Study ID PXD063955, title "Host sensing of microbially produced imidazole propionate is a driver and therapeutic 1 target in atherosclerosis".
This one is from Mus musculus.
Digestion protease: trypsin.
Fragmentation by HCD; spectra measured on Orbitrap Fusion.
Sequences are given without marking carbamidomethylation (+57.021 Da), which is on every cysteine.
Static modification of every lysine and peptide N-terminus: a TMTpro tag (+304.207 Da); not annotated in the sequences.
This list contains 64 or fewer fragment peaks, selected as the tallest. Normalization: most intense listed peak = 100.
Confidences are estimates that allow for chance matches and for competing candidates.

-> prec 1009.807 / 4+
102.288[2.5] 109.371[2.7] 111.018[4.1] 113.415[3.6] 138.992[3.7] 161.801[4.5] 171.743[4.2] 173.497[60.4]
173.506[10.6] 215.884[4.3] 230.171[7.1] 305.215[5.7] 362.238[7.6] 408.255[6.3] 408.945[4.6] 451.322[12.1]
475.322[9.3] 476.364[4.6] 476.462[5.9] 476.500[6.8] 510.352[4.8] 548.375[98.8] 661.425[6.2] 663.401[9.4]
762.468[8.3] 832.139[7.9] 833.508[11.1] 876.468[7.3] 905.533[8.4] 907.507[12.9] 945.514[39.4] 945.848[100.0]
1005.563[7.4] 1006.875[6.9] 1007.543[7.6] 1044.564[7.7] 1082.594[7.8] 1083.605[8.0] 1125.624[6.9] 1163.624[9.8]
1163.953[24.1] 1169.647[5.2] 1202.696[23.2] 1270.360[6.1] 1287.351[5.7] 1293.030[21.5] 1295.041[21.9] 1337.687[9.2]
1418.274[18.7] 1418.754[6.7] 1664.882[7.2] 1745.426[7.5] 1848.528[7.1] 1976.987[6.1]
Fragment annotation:
451.322  y1 +K
548.375  y2 +P
663.401  y3 +D
905.533  y5 +LE
1202.696  y8 +PSL
362.238  b1 +G
475.322  b2 +I
661.425  b4 +SV
762.468  b5 +T
833.508  b6 +A
1083.605  b8 +YS
945.514  b22(3+)
1006.875  b24(3+) +PS
1044.564  b25(3+) +L
1163.624  b28(3+) +LED
1005.563  p-17(4+)
305.215  tag ion
945.848  b22(3+) M+1
1163.953  b28(3+) M+1
Ranking:
- GISVTAYSPLGSPDRPSAKPEDPSLLEDPK: fairly confident, 90%
From protein: Aldose reductase-related protein 2 (Akr1b8, P45377)
Residues: 204-233
Species: Mus musculus
Measured neutral mass: 4035.199 Da
Order not fixed by the main ion series: S3-V4, Y7-S8, P9-D22, P23-S24, L26-E27